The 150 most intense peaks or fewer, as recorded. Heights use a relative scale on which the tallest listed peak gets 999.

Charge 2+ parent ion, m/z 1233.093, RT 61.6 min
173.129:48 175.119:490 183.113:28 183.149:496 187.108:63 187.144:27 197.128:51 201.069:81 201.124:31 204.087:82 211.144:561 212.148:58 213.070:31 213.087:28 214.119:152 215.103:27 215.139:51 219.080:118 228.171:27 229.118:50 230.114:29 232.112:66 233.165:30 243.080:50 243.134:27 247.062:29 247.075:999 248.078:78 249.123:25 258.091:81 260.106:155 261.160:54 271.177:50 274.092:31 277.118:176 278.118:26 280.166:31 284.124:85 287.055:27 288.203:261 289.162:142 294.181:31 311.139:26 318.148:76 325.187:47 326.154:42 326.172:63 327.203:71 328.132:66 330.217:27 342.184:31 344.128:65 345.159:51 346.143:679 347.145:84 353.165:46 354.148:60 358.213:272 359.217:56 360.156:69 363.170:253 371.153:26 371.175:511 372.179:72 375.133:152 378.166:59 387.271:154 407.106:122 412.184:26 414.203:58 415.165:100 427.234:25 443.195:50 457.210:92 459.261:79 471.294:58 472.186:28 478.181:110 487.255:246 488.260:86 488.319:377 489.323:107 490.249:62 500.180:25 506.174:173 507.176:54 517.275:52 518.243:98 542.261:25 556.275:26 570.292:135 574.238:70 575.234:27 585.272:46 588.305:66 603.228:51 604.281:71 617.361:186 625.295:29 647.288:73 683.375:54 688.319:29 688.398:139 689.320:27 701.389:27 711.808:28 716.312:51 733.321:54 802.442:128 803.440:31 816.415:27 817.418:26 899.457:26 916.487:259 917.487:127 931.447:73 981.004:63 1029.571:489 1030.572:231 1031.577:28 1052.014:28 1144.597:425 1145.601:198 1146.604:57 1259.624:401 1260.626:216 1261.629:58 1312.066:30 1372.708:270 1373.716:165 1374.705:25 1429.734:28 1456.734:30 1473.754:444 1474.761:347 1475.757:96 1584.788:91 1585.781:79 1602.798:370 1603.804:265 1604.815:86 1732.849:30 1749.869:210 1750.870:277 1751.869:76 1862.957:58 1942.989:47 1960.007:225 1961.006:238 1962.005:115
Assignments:
TV-CO internal 173.129
y1 175.119
TV-H2O internal 183.113
PL-CO internal 183.149
DV-CO internal 187.108
TL-CO internal 187.144
TL-H2O internal 197.128
TV internal 201.124
PL internal 211.144
PL internal isotope 212.148
DV internal 215.103
TL internal 215.139
a2 219.080
LD internal 229.118
VC(+57.02)-CO internal 232.112
LF-CO internal 233.165
b2 247.075
b2 isotope 248.078
FE-CO internal 249.123
C(+57.02)P internal 258.091
VC(+57.02) internal 260.106
LF internal 261.160
y2-NH3 271.177
FE internal 277.118
y2 288.203
a3 318.148
b3-H2O 328.132
b3 346.143
b3 isotope 347.145
PLF internal 358.213
PLF internal isotope 359.217
FET-H2O internal 360.156
C(+57.02)PL internal 371.175
C(+57.02)PL internal isotope 372.179
DVC(+57.02) internal 375.133
FET internal 378.166
y3 387.271
y4-NH3 471.294
DVC(+57.02)P internal 472.186
a4 478.181
PLFE internal 487.255
PLFE internal isotope 488.260
y4 488.319
y4 isotope 489.323
b4 506.174
b4 isotope 507.176
C(+57.02)PLF internal 518.243
a5 575.234
PLFET internal 588.305
b5 603.228
y5 617.361
a6 688.319
y6 688.398
PLFETL internal 701.389
b6 716.312
y7 802.442
y7 isotope 803.440
y8-NH3 899.457
y8 916.487
y8 isotope 917.487
y9 1029.571
y9 isotope 1030.572
y9 2nd isotope 1031.577
y18-NH3++ 1052.014
y10 1144.597
y10 isotope 1145.601
y10 2nd isotope 1146.604
y11 1259.624
y11 isotope 1260.626
y11 2nd isotope 1261.629
y12 1372.708
y12 isotope 1373.716
y13-NH3 1456.734
y13 1473.754
y13 isotope 1474.761
y13 2nd isotope 1475.757
y14-H2O 1584.788
y14-H2O isotope 1585.781
y14 1602.798
y14 isotope 1603.804
y14 2nd isotope 1604.815
y15-NH3 1732.849
y15 1749.869
y15 isotope 1750.870
y15 2nd isotope 1751.869
y16 1862.957
y17-NH3 1942.989
y17 1960.007
y17 isotope 1961.006
y17 2nd isotope 1962.005
What it could be: {"MDVC(+57.02)PLFETLDDLNNAETVIR": "secure"}
Modified residues: carbamidomethylation on C4
Chemical formula: C105H169N27O37S2
Calculated mass: 2464.1614 Da
Matched intensity: 81%
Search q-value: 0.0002
Source protein: Phosphoenolpyruvate carboxylase (ppc, A0AAW4BCB9)
Location: 497-517
Organism: Vibrio anguillarum
Precursor neutral mass: 2464.171 Da
Stretches of unproven order: M1-D2

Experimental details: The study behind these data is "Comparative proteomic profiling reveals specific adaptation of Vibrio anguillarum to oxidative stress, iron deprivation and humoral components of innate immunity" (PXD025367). The sample was prepared from Vibrio anguillarum. The study examines how the fish pathogen Vibrio anguillarum adapts its proteome to conditions mimicking vibriosis: growth phase, oxidative stress, iron limitation and exposure to salmon serum (complement). Cell pellets and secretomes were profiled by label-free proteomics. The digest was prepared with trypsin. Tandem mass spectra were obtained on Q Exactive by means of HCD fragmentation.